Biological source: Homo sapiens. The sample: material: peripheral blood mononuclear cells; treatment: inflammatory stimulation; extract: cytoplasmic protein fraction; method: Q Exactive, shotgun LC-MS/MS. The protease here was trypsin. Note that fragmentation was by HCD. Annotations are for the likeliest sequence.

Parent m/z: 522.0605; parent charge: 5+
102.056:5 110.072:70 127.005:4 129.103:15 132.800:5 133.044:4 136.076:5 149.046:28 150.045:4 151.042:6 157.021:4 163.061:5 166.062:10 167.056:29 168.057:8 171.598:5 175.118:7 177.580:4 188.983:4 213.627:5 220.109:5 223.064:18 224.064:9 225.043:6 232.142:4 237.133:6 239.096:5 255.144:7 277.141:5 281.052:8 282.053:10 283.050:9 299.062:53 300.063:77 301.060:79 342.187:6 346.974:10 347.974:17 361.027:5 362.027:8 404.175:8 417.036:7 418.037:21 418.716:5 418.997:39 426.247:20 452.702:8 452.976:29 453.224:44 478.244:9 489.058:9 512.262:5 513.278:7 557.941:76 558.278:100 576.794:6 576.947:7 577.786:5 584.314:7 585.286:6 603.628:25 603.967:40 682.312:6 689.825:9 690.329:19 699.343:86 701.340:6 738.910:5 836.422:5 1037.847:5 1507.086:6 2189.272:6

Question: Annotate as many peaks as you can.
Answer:
  175.118 y(1) +R
  426.247 y(4) +PGP
  213.627 y(4)²⁺
  513.278 y(5) +S
  836.422 y(8) +PPE
  418.716 y(8)²⁺
  689.825 y(12)²⁺
  512.262 y(13)³⁺ +R
  557.941 y(14)³⁺ +H
  603.628 y(15)³⁺ +H
  342.187 b(3) +GQR
  171.598 b(3)²⁺
  584.314 b(5) +LE
  699.343 b(6) +D
  255.144 y(2)-NH3
  682.312 b(6)-NH3
  102.056 immonium E
  110.072 immonium H
  133.044 immonium C(cam)
  558.278 y(14)³⁺+i
  603.967 y(15)³⁺+i

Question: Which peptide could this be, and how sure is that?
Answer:
1. GQRLEDVHHRPEC(cam)RPPESPGPR	99%